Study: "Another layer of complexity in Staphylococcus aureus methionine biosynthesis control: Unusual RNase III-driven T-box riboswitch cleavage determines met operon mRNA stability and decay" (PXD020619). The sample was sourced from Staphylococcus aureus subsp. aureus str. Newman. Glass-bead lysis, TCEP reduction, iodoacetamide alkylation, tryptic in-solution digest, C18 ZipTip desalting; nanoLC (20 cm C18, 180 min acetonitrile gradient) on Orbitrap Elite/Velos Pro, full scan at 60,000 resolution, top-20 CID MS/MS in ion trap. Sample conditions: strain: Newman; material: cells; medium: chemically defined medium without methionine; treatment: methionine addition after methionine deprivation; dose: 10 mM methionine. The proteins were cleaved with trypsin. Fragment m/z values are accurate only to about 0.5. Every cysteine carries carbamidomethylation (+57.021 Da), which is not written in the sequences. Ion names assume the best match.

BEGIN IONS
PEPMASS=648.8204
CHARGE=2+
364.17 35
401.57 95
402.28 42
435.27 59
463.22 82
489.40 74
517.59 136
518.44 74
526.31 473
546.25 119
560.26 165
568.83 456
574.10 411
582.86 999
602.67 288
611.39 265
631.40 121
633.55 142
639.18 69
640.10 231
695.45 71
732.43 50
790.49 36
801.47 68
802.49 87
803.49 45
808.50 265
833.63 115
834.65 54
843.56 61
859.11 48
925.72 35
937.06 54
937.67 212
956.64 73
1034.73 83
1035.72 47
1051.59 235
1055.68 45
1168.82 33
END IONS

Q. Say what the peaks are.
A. 489.40 = y5, 1168.82 = y11, 695.45 = b7, 808.50 = b8, 937.67 = b9, 1051.59 = b10, 526.31 = b10++, 582.86 = b11++, 611.39 = b12++, 790.49 = b8-H2O, 574.10 = b11-H2O++, 640.10 = precursor-H2O++

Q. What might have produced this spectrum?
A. AGAAHTWIENLGG
ID confidence: near certain
Other contenders: -

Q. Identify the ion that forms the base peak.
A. m/z 582.86 is b11++: the first 11 residues (AGAAHTWIENL), charge 2+.

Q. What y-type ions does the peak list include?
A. y5 and y11.

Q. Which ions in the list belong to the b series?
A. b7, b8, b9, b10, b11 and b12.